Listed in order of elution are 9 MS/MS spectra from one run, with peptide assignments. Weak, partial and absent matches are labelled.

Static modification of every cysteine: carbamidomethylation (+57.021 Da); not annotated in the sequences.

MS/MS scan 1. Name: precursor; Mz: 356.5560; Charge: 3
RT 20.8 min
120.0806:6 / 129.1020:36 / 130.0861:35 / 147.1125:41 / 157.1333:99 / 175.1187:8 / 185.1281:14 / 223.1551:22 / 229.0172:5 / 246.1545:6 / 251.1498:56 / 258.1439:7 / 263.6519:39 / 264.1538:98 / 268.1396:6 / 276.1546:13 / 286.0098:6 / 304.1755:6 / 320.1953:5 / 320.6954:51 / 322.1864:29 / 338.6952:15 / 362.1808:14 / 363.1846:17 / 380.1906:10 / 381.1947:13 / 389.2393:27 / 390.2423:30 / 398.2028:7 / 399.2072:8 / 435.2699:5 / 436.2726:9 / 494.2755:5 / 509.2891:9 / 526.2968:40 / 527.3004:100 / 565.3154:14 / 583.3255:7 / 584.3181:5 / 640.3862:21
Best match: ALRGEIAPLK (0.35)
Fragment annotation: y1 147.1125, b2 185.1281, b5 527.3004, b5^2 264.1538, b6 640.3862, b6^2 320.6954, y1-18 129.1020, y1-17 130.0861, b5-18 509.2891, a2 157.1333

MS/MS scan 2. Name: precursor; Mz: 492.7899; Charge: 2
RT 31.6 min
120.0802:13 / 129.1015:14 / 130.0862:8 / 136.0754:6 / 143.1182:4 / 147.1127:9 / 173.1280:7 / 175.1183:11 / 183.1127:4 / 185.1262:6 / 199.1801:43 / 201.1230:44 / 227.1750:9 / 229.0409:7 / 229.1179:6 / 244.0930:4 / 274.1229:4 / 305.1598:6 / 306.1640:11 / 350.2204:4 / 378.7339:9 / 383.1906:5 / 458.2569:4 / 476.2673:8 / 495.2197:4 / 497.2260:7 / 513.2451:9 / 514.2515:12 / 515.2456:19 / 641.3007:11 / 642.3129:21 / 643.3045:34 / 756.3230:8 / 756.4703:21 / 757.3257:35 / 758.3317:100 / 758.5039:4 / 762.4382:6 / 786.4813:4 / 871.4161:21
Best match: DIGPEVVKK (0.65)
Fragment annotation: y1 147.1127, y6^2 350.2204, y7 756.4703, y7^2 378.7339, b2 229.1179, b4 383.1906, y1-18 129.1015, y1-17 130.0862, a2 201.1230

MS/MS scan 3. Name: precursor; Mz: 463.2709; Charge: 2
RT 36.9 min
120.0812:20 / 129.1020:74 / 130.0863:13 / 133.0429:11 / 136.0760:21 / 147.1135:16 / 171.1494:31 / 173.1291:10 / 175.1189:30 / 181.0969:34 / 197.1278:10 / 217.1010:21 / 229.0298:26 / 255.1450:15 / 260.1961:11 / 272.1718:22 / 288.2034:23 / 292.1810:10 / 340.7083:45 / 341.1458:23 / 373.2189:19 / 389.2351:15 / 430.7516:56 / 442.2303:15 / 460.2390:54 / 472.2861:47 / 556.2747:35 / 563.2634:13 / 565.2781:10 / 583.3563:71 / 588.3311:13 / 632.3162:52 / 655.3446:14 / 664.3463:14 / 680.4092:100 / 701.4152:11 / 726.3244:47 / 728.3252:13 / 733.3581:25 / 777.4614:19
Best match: unassigned

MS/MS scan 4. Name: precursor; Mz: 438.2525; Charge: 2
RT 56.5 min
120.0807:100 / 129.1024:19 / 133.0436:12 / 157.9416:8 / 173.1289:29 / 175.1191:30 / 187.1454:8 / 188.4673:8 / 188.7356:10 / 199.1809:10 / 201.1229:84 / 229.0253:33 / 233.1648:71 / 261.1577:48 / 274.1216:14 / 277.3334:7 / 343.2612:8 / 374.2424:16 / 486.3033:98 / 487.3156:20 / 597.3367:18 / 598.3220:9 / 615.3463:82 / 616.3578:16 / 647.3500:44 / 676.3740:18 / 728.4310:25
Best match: FLEPTLR (0.80)
Fragment annotation: y1 175.1191, y4 486.3033, y5 615.3463, y6 728.4310, b2 261.1577, y5-18 597.3367, y5-17 598.3220, a2 233.1648, imm F 120.0807

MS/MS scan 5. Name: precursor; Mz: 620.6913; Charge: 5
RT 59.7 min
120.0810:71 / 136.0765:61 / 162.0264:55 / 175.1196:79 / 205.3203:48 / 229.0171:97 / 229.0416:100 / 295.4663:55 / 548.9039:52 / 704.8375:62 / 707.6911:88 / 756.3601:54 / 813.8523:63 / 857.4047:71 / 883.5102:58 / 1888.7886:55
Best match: unidentified

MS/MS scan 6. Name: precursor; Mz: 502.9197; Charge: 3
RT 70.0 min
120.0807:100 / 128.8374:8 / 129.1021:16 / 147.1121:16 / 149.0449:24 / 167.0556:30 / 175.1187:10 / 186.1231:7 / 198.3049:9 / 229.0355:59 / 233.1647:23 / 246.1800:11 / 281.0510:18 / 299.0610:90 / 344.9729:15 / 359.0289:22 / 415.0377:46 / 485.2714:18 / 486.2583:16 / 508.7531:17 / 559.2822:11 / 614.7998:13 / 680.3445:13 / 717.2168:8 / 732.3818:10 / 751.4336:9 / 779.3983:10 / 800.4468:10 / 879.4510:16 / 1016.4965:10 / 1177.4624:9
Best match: unknown

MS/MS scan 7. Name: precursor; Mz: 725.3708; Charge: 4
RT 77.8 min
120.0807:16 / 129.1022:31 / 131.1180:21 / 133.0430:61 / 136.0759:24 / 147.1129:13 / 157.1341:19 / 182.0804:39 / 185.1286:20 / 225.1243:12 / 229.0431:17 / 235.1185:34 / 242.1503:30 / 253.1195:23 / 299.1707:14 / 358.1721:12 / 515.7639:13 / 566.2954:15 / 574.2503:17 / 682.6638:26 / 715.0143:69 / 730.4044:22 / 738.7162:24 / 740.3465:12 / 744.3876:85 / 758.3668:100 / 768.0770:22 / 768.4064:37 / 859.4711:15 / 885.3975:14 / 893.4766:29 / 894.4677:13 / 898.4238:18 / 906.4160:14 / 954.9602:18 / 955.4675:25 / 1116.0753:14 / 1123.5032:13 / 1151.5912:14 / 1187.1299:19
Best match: unassigned

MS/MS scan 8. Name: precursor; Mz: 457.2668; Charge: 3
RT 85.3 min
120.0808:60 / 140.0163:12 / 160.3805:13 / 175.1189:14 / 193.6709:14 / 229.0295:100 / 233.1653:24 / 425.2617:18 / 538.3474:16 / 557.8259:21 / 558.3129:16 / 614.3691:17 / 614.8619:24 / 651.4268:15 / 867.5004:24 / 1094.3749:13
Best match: FLLESELLLHR (0.95)
Mass error: +1.5 ppm
Fragment annotation: y1 175.1189, y3 425.2617, y4 538.3474, y5 651.4268, y7 867.5004, a2 233.1653, imm F 120.0808

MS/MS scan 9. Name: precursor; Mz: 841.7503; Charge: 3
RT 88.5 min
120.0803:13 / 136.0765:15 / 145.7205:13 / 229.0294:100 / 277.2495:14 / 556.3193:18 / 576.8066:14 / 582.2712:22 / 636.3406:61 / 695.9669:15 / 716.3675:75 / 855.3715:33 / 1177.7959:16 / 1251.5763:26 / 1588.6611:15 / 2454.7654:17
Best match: not identified

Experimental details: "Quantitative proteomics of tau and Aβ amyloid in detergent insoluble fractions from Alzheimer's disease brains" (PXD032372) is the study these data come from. Derived from Homo sapiens. The protease here was trypsin. MS2 spectra: HCD, acquired on Orbitrap Eclipse.